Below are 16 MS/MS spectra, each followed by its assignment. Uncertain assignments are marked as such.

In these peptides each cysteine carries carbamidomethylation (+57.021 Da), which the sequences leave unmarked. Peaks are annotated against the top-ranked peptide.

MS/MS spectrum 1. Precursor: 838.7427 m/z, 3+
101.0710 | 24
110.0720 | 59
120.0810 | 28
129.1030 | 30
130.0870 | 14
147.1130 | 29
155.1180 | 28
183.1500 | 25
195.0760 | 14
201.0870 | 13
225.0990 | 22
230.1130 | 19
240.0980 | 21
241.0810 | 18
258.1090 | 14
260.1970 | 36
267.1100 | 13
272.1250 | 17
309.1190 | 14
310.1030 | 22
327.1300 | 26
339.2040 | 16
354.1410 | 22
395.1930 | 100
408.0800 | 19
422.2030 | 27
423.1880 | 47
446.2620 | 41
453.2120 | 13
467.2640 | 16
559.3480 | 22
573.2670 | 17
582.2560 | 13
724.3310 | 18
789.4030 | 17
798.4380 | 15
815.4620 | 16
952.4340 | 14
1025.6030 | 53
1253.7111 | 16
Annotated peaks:
  147.11 y1
  260.20 y2
  446.26 y4
  559.35 y5
  815.46 y7
  1025.60 y9
  1253.71 y11
  258.11 b2
  129.10 y1-H2O
  130.09 y1-NH3
  798.44 y7-NH3
  240.10 b2-H2O
  241.08 b2-NH3
  327.13 b3-H3PO4
  408.08 b3-NH3
  101.07 a1
  230.11 a2
  201.09 AE internal
  225.10 SH internal
  267.11 HE internal
  272.13 AEA internal
  339.20 PIQ internal
  354.14 SHE internal
  453.21 VSHE internal
  467.26 PIQQ internal
  110.07 Imm-H
Proposed sequence: QES[Phospho]IAEAVSHEVEPIQQIGELK (moderate); else QESIAEAVS[Phospho]HEVEPIQQIGELK (very low)
Too few site-determining ions to place the modification firmly.

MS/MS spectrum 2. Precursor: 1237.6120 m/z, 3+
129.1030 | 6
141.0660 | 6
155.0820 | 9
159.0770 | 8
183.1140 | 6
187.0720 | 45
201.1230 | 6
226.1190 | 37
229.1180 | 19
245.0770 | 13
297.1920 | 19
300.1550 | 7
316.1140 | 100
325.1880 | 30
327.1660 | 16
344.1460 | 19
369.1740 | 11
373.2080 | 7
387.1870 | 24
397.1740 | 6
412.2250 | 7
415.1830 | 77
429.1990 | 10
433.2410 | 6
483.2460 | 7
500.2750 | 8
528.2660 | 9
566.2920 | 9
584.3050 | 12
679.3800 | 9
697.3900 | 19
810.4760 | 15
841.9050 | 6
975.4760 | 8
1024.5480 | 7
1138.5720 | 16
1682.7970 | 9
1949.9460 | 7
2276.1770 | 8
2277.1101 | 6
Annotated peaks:
  433.24 y4
  187.07 b2
  316.11 b3
  415.18 b4
  528.27 b5
  129.10 y1-H2O
  1024.55 y10-H3PO4
  1682.80 y16-H3PO4
  841.91 y16-H3PO4 2+
  1949.95 y19-H3PO4
  975.48 y19-H3PO4 2+
  1138.57 y22-H3PO4 2+
  397.17 b4-H2O
  159.08 a2
  387.19 a4
  500.28 a5
  155.08 PG internal
  201.12 EV-CO internal
  226.12 PQ internal
  229.12 EV internal
  245.08 DE internal
  325.19 PGAV internal
  327.17 PQT internal
  344.15 DEV internal
  373.21 STAL internal
Proposed sequence: ADEVIPGAVSTALLPQTPVAPESESEPS[Phospho]RPATATNK (low); else ADEVIPGAVSTALLPQTPVAPESESEPSRPAT[Phospho]ATNK (very low); else ADEVIPGAVSTALLPQTPVAPESES[Phospho]EPSRPATATNK (very low); else ADEVIPGAVSTALLPQTPVAPES[Phospho]ESEPSRPATATNK (very low)
Too few site-determining ions to place the modification firmly.

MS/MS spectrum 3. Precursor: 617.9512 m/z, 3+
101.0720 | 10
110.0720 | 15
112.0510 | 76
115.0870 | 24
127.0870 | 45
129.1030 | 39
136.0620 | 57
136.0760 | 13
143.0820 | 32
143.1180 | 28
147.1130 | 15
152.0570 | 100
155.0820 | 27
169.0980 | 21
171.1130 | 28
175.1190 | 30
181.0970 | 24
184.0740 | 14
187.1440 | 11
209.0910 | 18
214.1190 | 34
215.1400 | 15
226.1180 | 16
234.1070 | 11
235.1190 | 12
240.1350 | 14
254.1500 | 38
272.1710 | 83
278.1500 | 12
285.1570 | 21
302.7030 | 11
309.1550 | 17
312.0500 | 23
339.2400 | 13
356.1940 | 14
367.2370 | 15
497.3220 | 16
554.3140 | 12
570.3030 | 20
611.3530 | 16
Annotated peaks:
  175.12 y1
  272.17 y2
  143.08 b2
  214.12 b3
  285.16 b4
  356.19 b5
  611.35 b8
  115.09 a2
  101.07 Imm-Q
Proposed sequence: AAAAAALAPQT[Phospho]PT[Phospho]PSTPR (very low); else AAAAAALAPQT[Phospho]PTPST[Phospho]PR (very low); else AAAAAALAPQTPT[Phospho]PST[Phospho]PR (very low); else AAAAAALAPQT[Phospho]PTPS[Phospho]TPR (very low)
Too few site-determining ions to place the modification firmly.

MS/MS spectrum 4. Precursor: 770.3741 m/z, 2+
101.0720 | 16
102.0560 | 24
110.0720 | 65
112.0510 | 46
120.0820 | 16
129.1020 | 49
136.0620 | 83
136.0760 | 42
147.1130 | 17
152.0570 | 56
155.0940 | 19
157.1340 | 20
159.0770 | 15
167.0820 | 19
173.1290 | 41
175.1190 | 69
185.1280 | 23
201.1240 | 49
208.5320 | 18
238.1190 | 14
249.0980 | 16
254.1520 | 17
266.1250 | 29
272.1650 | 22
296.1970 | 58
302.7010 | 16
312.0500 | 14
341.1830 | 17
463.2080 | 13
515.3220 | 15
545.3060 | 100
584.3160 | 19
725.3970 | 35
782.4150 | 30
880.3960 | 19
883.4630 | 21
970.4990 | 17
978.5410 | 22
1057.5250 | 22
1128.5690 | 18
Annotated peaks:
  175.12 y1
  545.31 y5
  880.40 y8
  201.12 b2
  725.40 y7-H3PO4
  782.42 y8-H3PO4
  883.46 y9-H3PO4
  970.50 y10-H3PO4
  1057.53 y11-H3PO4
  1128.57 y12-H3PO4
  296.20 b3-H2O
  173.13 a2
Proposed sequence: LSLASSTGPT[Phospho]PTTAR (very high)
Bonds covered: 4 of 14

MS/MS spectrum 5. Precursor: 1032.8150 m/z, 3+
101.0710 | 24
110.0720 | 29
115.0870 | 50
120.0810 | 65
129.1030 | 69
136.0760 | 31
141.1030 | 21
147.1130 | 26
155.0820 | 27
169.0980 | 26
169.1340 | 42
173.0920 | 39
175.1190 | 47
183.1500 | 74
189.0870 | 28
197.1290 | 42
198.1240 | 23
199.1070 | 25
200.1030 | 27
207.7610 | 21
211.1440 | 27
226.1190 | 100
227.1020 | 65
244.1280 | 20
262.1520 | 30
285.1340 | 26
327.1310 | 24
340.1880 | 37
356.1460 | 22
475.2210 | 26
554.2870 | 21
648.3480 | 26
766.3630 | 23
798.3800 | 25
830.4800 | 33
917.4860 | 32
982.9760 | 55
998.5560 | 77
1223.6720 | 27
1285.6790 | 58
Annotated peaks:
  175.12 y1
  173.09 b2
  244.13 b3
  155.08 b2-H2O
  226.12 b3-H2O
  101.07 Imm-Q
  110.07 Imm-H
  120.08 Imm-F
Proposed sequence: TAAQFSVSPSTFQSPISSSSFM[Oxidation]AS[Phospho]ALAHR (very low); else TAAQFSVSPSTFQS[Phospho]PISSSSFM[Oxidation]ASALAHR (very low); else TAAQFSVSPSTFQSPISS[Phospho]SSFM[Oxidation]ASALAHR (very low); else TAAQFSVSPSTFQSPIS[Phospho]SSSFM[Oxidation]ASALAHR (very low)
Too few site-determining ions to place the modification firmly.

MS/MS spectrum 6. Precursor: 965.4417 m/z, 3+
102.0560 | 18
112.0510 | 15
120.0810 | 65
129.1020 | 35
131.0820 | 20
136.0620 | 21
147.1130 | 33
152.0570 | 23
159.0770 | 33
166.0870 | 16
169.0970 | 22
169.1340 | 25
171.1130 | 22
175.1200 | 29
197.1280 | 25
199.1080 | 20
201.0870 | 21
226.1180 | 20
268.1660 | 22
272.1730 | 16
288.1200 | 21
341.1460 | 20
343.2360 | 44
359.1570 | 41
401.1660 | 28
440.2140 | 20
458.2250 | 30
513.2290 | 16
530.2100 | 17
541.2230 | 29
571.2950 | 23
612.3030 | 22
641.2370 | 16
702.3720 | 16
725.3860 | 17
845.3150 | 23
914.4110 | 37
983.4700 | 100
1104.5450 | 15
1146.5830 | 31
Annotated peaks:
  147.11 y1
  343.24 y3
  702.37 y6
  541.22 y9 2+
  159.08 b2
  288.12 b3
  359.16 b4
  458.23 b5
  129.10 y1-H2O
  983.47 y9-H3PO4
  341.15 b4-H2O
  440.21 b5-H2O
  725.39 b8-H2O
  131.08 a2
  401.17 PTSD internal
  530.21 PTSDE internal
  102.06 Imm-E
Proposed sequence: SAEAVITAIPTSDEEGEIPS[Phospho]DTEEPVK (high)
Bonds covered: 8 of 26

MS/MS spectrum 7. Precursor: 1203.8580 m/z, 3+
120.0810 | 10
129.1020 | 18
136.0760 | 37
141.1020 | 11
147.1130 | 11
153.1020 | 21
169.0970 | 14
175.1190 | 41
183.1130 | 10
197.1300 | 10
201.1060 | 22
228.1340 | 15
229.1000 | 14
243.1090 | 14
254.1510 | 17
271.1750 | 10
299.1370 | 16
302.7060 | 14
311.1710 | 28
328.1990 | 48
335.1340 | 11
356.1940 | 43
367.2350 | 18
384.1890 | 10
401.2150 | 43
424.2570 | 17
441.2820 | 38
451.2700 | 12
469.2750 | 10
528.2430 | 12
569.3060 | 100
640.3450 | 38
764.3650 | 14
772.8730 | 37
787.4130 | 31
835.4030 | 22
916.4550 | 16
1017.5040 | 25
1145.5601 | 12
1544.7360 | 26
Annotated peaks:
  175.12 y1
  401.22 y3
  569.31 y5
  640.35 y6
  787.41 y7
  916.46 y8
  1017.50 y9
  1145.56 y10
  1544.74 y14
  772.87 y14 2+
  384.19 y3-NH3
  764.37 y14-NH3 2+
  141.10 AP-CO internal
  169.10 AP internal
  201.11 PM-CO internal
  229.10 PM internal
  299.14 PSN internal
  335.13 YGN internal
  528.24 PSNTQ internal
  120.08 Imm-F
  136.08 Imm-Y
Proposed sequence: TSGNS[Phospho]GQQQTYGNYLSAPMPSNTQTEFAPAPER (very low); else TS[Phospho]GNSGQQQTYGNYLSAPMPSNTQTEFAPAPER (very low); else TSGNSGQQQTYGNYLS[Phospho]APMPSNTQTEFAPAPER (very low); else T[Phospho]SGNSGQQQTYGNYLSAPMPSNTQTEFAPAPER (very low)
Too few site-determining ions to place the modification firmly.

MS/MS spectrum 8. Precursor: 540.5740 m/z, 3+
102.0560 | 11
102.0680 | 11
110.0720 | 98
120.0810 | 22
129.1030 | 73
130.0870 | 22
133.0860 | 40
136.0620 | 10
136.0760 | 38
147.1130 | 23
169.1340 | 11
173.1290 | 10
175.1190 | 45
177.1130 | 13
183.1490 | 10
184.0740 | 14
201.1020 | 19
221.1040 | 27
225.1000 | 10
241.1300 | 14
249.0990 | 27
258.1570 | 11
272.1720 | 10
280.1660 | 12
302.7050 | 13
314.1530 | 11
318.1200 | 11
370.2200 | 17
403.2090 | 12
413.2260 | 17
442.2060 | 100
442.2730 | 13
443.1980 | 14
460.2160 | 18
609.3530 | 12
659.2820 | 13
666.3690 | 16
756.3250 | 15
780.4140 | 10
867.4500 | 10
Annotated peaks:
  175.12 y1
  413.23 y3
  609.35 y5
  666.37 y6
  780.41 y7
  867.45 y8
  249.10 b2
  258.16 y2-H2O
  318.12 b3-H3PO4
  221.10 a2
  110.07 Imm-H
Proposed sequence: [Gln->pyro-Glu]-QHS[Phospho]ISHSNGPVHTR (moderate); else [Gln->pyro-Glu]-QHSIS[Phospho]HSNGPVHTR (very low)
Too few site-determining ions to place the modification firmly.

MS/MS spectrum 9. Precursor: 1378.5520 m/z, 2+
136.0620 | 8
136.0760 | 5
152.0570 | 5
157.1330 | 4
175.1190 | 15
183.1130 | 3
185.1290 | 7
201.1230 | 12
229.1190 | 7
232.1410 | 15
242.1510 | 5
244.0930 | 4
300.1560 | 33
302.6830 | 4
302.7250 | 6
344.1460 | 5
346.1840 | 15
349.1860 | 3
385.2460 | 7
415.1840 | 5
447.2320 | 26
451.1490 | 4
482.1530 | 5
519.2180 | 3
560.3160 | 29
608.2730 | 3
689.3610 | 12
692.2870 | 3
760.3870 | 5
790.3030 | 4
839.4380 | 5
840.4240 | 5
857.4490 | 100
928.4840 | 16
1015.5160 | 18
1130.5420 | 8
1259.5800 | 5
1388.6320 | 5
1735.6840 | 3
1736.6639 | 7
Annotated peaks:
  175.12 y1
  232.14 y2
  346.18 y3
  447.23 y4
  560.32 y5
  689.36 y6
  857.45 y8
  928.48 y9
  1015.52 y10
  1130.54 y11
  1259.58 y12
  1388.63 y13
  185.13 b2
  300.16 b3
  839.44 y8-H2O
  840.42 y8-NH3
  157.13 a2
  201.12 DI-CO internal
  229.12 DI internal
  244.09 DQ internal
  344.15 DID internal
  415.18 ADID internal
Proposed sequence: LADIDQDS[Phospho]GEEDEEDSAPAELTNGR (very high)
Bonds covered: 14 of 24

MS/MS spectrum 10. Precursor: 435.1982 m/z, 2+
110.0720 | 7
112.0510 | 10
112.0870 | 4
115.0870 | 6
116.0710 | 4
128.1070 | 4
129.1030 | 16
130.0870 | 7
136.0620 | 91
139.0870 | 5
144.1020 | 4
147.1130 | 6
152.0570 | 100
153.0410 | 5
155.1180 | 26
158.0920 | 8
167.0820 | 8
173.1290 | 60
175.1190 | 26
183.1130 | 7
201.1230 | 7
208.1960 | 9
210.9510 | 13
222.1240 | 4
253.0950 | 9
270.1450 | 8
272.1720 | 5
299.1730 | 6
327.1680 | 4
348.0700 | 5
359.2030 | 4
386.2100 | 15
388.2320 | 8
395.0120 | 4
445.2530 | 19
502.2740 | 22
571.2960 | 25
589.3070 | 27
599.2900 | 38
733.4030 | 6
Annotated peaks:
  175.12 y1
  388.23 y4
  445.25 y5
  502.27 y6
  589.31 y7
  158.09 y1-NH3
  571.30 y7-H2O
  183.11 b2-H3PO4
  270.15 b3-H3PO4
  327.17 b4-H3PO4
  253.10 a2
  386.21 precursor-H3PO4 2+
  112.09 Imm-R-NH3
Proposed sequence: S[Phospho]ISGGGGVR (high); else SIS[Phospho]GGGGVR (very low)
Too few site-determining ions to place the modification firmly.
Bonds covered: 5 of 8

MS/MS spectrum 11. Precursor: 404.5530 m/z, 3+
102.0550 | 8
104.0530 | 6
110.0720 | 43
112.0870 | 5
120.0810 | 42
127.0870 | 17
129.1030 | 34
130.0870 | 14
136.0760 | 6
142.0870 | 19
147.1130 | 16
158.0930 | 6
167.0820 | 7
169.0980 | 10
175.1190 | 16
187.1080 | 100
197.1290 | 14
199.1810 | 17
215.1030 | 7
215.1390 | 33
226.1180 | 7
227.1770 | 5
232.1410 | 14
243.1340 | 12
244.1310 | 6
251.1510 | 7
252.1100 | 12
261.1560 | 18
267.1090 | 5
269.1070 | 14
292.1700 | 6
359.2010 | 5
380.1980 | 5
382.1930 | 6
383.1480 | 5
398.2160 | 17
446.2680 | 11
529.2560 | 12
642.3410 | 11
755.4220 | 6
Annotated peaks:
  147.11 y1
  261.16 y2
  398.22 y3
  529.26 y4
  642.34 y5
  755.42 y6
  215.10 b2
  129.10 y1-H2O
  130.09 y1-NH3
  244.13 y2-NH3
  187.11 a2
  199.18 LL-CO internal
  215.14 EL-CO internal
  227.18 LL internal
  243.13 EL internal
  252.11 HN internal
  269.11 MH internal
  382.19 LMH internal
  383.15 MHN internal
  102.06 Imm-E
  104.05 Imm-M
  110.07 Imm-H
Proposed sequence: DVELLLMHNK (very high)
Bonds covered: 7 of 9

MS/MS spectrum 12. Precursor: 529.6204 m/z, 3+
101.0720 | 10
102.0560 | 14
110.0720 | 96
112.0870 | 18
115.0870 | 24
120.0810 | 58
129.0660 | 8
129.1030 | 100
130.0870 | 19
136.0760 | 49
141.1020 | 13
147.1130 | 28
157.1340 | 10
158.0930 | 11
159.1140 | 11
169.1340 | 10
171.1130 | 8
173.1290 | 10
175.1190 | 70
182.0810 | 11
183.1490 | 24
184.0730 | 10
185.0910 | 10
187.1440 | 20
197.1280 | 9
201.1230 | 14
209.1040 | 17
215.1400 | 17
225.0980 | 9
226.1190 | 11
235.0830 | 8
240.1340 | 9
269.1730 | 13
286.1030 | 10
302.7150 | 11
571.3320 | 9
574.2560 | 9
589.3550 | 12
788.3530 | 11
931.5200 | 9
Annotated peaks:
  147.11 y1
  589.36 y5
  574.26 b6
  788.35 b8
  129.10 y1-H2O
  130.09 y1-NH3
  112.09 Imm-R-NH3
Proposed sequence: ADRGSSVDPITLLDK (high)
Bonds covered: 4 of 14

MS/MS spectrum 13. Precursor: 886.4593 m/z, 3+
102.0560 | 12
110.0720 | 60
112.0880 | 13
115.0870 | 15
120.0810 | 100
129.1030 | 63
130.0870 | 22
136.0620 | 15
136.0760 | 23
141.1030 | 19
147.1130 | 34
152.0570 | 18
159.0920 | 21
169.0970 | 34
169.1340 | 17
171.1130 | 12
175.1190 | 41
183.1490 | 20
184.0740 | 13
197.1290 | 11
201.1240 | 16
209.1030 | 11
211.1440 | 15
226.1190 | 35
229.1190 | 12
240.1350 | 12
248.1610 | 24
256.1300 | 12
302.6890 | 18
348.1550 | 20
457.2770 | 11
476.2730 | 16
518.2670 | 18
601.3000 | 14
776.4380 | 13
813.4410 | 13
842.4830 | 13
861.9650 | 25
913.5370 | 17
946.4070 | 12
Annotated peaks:
  147.11 y1
  248.16 y2
  476.27 y4
  913.54 y9
  457.28 y9 2+
  129.10 y1-H2O
  130.09 y1-NH3
  226.12 AGP internal
  110.07 Imm-H
  112.09 Imm-R-NH3
Proposed sequence: RIQSTSSGATLS[Phospho]PAVAHAGPVIDITK (very low); else RIQS[Phospho]TSSGATLSPAVAHAGPVIDITK (very low); else RIQSTS[Phospho]SGATLSPAVAHAGPVIDITK (very low); else RIQSTSS[Phospho]GATLSPAVAHAGPVIDITK (very low)
Too few site-determining ions to place the modification firmly.

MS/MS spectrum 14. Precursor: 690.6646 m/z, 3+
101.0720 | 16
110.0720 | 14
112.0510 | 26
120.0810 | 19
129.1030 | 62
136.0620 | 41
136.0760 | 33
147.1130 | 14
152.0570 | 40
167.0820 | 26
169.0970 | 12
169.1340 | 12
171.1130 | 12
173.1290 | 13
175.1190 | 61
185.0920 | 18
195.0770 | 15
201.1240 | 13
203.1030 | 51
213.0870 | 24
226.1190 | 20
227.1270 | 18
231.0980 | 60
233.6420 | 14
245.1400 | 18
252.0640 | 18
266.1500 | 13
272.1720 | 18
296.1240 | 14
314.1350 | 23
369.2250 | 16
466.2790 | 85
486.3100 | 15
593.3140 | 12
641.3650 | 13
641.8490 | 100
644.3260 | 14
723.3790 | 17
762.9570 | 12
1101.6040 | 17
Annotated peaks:
  175.12 y1
  272.17 y2
  369.23 y3
  466.28 y4
  233.64 y4 2+
  723.38 y6
  231.10 b2
  1101.60 y10-H3PO4
  213.09 b2-H2O
  203.10 a2
  296.12 PDT-H2O internal
  314.14 PDT internal
  101.07 Imm-Q
Proposed sequence: TEVDPDTIIS[Phospho]PVQEPPPR (high)
Bonds covered: 6 of 17

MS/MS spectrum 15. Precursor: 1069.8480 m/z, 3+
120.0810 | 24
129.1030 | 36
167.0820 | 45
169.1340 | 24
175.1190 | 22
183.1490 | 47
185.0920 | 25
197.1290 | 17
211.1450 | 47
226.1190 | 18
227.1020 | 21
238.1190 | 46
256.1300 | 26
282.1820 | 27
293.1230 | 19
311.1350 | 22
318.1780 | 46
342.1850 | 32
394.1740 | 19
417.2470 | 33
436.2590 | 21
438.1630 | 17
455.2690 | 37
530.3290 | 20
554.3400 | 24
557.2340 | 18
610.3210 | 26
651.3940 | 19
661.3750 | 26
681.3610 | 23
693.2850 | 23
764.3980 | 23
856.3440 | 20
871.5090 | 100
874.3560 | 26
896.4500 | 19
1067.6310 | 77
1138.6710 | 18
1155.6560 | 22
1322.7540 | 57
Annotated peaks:
  318.18 y3
  417.25 y4
  530.33 y5
  661.38 y6
  871.51 y8
  436.26 y8 2+
  1067.63 y10
  1138.67 y11
  1322.75 y13
  129.10 y1-H2O
  238.12 PSA-H2O internal
  256.13 PSA internal
  282.18 PLA internal
  342.19 PIM internal
  455.27 PIML internal
  554.34 PIMLV internal
  651.39 PVPIML internal
Proposed sequence: ESTSS[Phospho]PSAYPGSSPLAATNPSAPVPIMLVGNK (low); else ESTS[Phospho]SPSAYPGSSPLAATNPSAPVPIMLVGNK (very low); else ES[Phospho]TSSPSAYPGSSPLAATNPSAPVPIMLVGNK (very low); else ESTSSPS[Phospho]AYPGSSPLAATNPSAPVPIMLVGNK (very low)
Too few site-determining ions to place the modification firmly.

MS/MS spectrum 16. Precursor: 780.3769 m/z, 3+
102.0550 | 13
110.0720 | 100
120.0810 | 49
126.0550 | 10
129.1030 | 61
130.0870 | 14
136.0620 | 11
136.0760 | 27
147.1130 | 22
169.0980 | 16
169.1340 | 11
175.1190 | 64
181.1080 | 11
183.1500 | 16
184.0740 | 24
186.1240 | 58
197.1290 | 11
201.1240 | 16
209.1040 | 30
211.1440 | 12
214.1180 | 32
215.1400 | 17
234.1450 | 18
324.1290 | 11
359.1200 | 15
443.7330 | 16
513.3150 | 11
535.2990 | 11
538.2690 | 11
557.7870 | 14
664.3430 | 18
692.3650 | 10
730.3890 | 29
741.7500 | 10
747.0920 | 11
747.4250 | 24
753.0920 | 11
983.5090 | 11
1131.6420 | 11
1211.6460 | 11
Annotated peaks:
  175.12 y1
  730.39 y7
  209.10 b2
  324.13 b3
  692.37 b7
  443.73 b9 2+
  557.79 b11 2+
  983.51 b20-H3PO4 2+
  181.11 a2
  110.07 Imm-H
Proposed sequence: HADILAAHGLDLNTS[Phospho]PGSVNTR (moderate); else HADILAAHGLDLNT[Phospho]SPGSVNTR (very low)
Too few site-determining ions to place the modification firmly.

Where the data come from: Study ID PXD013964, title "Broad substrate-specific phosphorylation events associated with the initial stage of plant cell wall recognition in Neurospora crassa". This one is from Neurospora crassa. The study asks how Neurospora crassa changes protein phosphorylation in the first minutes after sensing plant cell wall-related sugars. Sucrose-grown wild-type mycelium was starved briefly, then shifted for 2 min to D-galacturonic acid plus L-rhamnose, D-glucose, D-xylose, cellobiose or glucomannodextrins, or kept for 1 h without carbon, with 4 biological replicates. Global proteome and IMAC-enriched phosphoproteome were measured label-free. Proteins were proteolysed with trypsin. Spectra from Q Exactive.